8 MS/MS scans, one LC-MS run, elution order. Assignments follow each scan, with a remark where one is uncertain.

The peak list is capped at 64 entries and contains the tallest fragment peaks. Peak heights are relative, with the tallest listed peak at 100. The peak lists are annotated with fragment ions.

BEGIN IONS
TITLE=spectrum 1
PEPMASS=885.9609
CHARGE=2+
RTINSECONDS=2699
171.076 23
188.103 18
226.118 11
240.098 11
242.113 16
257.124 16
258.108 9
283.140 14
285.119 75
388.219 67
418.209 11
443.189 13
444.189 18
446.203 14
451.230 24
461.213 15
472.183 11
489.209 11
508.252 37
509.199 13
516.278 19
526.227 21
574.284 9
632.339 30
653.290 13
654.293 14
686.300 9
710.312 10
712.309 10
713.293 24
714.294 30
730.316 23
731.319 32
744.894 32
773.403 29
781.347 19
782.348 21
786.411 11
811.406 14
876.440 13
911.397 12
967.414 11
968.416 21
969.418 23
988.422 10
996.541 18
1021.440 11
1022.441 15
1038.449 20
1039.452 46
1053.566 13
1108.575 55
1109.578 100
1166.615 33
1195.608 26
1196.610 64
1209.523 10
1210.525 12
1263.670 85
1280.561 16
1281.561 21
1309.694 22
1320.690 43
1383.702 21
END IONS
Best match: unidentified

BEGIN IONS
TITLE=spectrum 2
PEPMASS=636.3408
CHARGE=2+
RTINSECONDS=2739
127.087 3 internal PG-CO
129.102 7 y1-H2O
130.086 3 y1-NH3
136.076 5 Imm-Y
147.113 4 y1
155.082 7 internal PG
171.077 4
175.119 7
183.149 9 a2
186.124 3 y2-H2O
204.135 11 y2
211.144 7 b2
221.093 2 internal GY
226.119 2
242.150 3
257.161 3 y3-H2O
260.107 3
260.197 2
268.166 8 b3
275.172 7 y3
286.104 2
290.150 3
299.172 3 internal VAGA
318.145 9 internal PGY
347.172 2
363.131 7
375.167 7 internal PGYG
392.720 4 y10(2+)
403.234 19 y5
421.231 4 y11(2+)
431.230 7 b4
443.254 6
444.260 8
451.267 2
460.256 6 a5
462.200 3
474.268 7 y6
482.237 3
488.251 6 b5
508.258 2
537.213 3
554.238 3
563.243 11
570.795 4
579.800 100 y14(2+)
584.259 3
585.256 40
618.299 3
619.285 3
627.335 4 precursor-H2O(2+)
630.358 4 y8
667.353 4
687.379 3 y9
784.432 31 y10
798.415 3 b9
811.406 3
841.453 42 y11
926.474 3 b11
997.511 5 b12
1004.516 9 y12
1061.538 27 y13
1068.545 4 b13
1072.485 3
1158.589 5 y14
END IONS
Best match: LPGYGPGGVAGAAGK
Probability: 0.99

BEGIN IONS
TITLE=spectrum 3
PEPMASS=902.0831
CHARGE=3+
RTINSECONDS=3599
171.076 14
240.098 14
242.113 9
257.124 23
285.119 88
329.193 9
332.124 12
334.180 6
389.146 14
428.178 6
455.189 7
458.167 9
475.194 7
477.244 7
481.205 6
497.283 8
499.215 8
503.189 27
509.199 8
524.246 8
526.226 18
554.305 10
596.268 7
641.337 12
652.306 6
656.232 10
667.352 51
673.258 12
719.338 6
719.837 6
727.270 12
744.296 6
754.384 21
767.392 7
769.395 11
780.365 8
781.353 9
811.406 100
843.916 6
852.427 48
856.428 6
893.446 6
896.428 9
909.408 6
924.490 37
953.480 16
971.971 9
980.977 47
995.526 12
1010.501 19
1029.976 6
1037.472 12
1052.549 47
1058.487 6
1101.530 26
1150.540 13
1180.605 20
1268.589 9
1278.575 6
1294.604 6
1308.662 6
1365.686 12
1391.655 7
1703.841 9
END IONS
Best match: no peptide assigned

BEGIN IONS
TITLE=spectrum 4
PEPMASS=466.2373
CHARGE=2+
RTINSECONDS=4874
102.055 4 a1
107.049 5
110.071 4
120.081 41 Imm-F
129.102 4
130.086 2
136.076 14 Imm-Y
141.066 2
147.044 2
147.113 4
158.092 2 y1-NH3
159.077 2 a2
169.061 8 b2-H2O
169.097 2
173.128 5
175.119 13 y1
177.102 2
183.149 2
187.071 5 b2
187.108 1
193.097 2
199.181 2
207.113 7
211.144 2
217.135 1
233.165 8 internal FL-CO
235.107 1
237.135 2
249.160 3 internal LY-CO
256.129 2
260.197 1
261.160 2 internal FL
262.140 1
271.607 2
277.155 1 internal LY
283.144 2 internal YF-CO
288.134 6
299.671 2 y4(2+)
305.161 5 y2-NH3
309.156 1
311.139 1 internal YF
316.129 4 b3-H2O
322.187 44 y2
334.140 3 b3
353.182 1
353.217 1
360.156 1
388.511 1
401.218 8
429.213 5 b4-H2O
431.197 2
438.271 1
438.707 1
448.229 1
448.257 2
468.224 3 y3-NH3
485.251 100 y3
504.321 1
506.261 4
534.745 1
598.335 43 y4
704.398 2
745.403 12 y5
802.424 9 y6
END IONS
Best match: EGFLYFR
Probability: 0.95

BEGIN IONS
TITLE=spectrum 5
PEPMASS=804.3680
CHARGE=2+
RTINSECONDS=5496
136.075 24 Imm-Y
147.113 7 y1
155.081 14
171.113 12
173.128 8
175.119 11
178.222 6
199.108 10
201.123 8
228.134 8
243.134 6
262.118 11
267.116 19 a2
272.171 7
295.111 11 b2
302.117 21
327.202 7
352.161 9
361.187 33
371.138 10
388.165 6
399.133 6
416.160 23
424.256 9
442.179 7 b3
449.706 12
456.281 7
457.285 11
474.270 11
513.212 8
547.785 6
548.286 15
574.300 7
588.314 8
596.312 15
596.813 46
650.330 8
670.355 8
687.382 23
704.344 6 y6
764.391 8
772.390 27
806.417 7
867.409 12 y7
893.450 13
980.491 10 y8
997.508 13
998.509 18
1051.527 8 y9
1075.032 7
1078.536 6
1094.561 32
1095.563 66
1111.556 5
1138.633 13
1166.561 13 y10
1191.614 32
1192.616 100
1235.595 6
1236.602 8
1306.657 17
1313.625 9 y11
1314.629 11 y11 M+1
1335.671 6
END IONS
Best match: M(+15.99)FFDALYDEDVVK
Probability: 0.90

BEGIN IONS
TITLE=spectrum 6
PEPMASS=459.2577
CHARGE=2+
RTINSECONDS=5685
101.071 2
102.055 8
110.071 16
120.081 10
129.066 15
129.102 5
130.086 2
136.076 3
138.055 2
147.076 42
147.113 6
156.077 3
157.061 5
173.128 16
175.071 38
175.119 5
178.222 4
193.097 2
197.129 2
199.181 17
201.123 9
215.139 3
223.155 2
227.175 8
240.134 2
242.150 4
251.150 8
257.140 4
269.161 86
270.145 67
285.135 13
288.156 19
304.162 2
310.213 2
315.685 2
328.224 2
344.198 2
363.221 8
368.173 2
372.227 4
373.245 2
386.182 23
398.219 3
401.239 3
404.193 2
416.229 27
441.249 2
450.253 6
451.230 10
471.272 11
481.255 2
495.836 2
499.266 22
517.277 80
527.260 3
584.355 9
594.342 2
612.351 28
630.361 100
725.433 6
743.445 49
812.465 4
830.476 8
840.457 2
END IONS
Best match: no confident match

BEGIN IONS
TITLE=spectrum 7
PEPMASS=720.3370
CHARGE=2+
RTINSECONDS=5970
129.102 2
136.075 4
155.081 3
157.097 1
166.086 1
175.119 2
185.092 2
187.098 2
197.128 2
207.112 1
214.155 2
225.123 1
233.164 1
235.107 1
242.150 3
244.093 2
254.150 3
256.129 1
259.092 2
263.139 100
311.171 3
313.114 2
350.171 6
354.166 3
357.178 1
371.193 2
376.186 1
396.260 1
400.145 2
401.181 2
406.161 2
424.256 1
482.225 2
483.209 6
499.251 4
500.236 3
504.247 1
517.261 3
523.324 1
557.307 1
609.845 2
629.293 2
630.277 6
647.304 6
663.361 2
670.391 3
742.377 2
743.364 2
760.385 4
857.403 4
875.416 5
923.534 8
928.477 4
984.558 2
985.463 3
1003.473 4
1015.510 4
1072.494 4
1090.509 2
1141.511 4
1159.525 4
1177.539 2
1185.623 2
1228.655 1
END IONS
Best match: no reliable match

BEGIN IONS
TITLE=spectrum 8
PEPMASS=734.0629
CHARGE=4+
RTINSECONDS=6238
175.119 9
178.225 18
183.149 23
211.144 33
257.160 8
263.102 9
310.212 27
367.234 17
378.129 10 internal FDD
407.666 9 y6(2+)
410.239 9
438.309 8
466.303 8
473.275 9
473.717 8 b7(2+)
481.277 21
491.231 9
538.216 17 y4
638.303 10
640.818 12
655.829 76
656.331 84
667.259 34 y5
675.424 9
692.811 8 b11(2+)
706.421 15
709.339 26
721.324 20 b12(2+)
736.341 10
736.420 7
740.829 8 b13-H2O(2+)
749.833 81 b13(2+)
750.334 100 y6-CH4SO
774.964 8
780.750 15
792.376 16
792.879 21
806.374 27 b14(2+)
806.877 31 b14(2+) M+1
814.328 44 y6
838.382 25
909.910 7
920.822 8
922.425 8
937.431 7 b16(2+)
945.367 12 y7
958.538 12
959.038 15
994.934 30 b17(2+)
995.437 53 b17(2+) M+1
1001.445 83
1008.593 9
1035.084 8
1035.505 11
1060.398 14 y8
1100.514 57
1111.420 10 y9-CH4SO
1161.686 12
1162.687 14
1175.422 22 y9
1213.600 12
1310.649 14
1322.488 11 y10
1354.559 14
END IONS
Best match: (-17.03)-QRHHFQEFSFGGGLFDDMFEDM(+15.99)EK
Probability: 0.90

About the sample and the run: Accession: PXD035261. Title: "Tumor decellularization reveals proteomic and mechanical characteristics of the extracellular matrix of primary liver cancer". Derived from Homo sapiens. Digestion enzyme: trypsin. Measured on Orbitrap Fusion Lumos (HCD).